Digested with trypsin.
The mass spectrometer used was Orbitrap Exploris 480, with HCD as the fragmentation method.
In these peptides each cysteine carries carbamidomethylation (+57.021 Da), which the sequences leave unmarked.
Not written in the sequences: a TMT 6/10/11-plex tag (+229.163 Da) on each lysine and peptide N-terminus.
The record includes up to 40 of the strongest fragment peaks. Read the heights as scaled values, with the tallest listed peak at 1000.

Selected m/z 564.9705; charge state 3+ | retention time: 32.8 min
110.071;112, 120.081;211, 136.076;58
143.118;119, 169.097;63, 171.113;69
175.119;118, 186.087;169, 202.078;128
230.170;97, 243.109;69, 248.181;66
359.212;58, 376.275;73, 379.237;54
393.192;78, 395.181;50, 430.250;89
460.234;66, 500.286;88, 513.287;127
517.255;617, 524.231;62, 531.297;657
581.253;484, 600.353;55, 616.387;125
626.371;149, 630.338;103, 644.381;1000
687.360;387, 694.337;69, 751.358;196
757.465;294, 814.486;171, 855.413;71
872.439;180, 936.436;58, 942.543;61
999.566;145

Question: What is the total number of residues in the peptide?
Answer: Residue count: 14.

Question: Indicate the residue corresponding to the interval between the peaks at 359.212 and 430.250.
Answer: Gap of 71.038 observed, consistent with residue mass 71.037 for alanine (A).

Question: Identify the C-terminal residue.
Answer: Arginine, i.e. R.

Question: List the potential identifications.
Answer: EATILGQGIGMAM[+15.9949]R - highly likely

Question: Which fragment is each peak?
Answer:
| m/z | ion |
|---|---|
| 143.118 | internal LG-CO |
| 171.113 | internal LG |
| 175.119 | y1 |
| 186.087 | internal GQ |
| 230.170 | cleaved tag |
| 243.109 | internal GQG |
| 359.212 | b1 |
| 393.192 | y3 |
| 430.250 | b2 |
| 460.234 | y4-CH4SO |
| 513.287 | b3-H2O |
| 517.255 | y5-CH4SO |
| 524.231 | y4 |
| 531.297 | b3 |
| 581.253 | y5 |
| 616.387 | a4 |
| 626.371 | b4-H2O |
| 630.338 | y6-CH4SO |
| 644.381 | b4 |
| 687.360 | y7-CH4SO |
| 694.337 | y6 |
| 751.358 | y7 |
| 757.465 | b5 |
| 814.486 | b6 |
| 872.439 | y9-CH4SO |
| 936.436 | y9 |
| 942.543 | b7 |
| 999.566 | b8 |

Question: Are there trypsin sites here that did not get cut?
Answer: No missed cleavages.

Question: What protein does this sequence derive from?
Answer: Transketolase (EG352_08410, A0AAD0YS00, Chryseobacterium indologenes), residues 532 to 545 (shared; other genes: 5).

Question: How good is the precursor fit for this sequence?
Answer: Taking 564.9707 as the calculated m/z, the error equals -0.3 ppm.